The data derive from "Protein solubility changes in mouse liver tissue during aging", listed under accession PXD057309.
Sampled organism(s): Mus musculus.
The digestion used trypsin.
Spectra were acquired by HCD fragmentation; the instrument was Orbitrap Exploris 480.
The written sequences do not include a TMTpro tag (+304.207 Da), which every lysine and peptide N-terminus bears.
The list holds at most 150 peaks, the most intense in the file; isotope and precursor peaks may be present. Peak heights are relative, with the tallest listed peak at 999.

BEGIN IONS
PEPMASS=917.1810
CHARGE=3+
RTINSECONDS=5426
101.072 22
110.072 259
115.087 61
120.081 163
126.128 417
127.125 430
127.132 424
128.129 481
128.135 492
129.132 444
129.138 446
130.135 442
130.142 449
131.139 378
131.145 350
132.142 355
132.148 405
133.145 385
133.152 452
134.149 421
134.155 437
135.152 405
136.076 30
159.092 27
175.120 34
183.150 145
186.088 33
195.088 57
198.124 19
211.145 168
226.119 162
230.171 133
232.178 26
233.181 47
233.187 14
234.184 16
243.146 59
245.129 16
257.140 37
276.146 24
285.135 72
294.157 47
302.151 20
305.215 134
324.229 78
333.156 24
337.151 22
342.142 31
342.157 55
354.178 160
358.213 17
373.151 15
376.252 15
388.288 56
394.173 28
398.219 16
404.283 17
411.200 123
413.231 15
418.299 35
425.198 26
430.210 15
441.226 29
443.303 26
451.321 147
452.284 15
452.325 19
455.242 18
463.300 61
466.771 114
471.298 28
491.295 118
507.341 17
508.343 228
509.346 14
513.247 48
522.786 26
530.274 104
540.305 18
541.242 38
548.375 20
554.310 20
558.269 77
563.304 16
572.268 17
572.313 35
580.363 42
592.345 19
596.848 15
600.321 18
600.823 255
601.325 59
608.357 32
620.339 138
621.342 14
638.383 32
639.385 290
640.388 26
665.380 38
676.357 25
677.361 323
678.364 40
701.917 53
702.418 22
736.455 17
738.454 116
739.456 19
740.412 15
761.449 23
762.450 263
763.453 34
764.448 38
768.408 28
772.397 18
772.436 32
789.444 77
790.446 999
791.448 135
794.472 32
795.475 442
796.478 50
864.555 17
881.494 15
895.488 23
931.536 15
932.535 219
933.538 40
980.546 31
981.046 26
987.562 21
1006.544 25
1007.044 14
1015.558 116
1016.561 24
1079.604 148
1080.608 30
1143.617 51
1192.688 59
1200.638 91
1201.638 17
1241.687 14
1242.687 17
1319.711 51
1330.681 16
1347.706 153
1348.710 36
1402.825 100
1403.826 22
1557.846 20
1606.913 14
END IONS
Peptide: WEGLPQQGFPIIFHGVMGK
ID confidence: 0.99
Theoretical neutral mass: 2748.5071 Da
Matched intensity: 89%
Backbone bonds with an ion: 16 of 18
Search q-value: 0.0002
Taxon: Mus musculus
Matched peaks: 101.072 [immonium Q] | 110.072 [immonium H] | 120.081 [immonium F] | 126.128 [reporter ion] | 127.125 [reporter ion] | 127.132 [reporter ion] | 128.129 [reporter ion] | 128.135 [reporter ion] | 129.132 [reporter ion] | 129.138 [reporter ion] | 130.135 [reporter ion] | 130.142 [reporter ion] | 131.139 [reporter ion] | 131.145 [reporter ion] | 132.142 [reporter ion] | 132.148 [reporter ion] | 133.145 [reporter ion] | 133.152 [reporter ion] | 134.149 [reporter ion] | 134.155 [reporter ion] | 135.152 [reporter ion] | 159.092 [immonium W] | 183.150 [int. LP-CO] | 186.088 [int. QG] | 195.088 [int. HG] | 198.124 [int. PQ-CO] | 211.145 [int. LP] | 226.119 [int. PQ] | 245.129 [int. FP] | 257.140 [int. FH-CO] | 285.135 [int. FH] | 294.157 [int. HGV] | 302.151 [int. GFP] | 305.215 [intact tag] | 324.229 [int. PII] | 333.156 [int. QGF] | 342.157 [int. FHG] | 354.178 [int. PQQ] | 358.213 [int. FPI] | 398.219 [int. IFH] | 411.200 [int. PQQG] | 425.198 [int. HGVM] | 430.210 [int. QGFP] | 441.226 [int. FHGV] | 451.321 [y1] | 452.325 [y1+i] | 455.242 [int. IFHG] | 463.300 [a1] | 466.771 [y6(2+)] | 471.298 [int. FPII] | 491.295 [b1] | 508.343 [y2] | 509.346 [y2+i] | 540.305 [y7(2+)] | 558.269 [int. PQQGF] | 592.345 [a2] | 596.848 [y8(2+)] | 608.357 [int. PIIFH] | 620.339 [b2] | 621.342 [b2+i] | 639.385 [y3] | 640.388 [y3+i] | 665.380 [int. PIIFHG] | 677.361 [b3] | 678.364 [b3+i] | 701.917 [y10(2+)] | 702.418 [y10(2+)+i] | 738.454 [y4] | 739.456 [y4+i] | 762.450 [a4] | 763.453 [a4+i] | 772.436 [b4-H2O] | 790.446 [b4] | 791.448 [b4+i] | 795.475 [y5] | 796.478 [y5+i] | 932.535 [y6] | 933.538 [y6+i] | 980.546 [y15(2+)] | 981.046 [y15(2+)+i] | 987.562 [a6] | 1006.544 [b15(2+)] | 1007.044 [b15(2+)+i] | 1015.558 [b6] | 1016.561 [b6+i] | 1079.604 [y7] | 1080.608 [y7+i] | 1143.617 [b7] | 1192.688 [y8] | 1200.638 [b8] | 1201.638 [b8+i] | 1319.711 [a9] | 1330.681 [b9-NH3] | 1347.706 [b9] | 1348.710 [b9+i] | 1402.825 [y10] | 1403.826 [y10+i] | 1557.846 [b11] | 1606.913 [y12]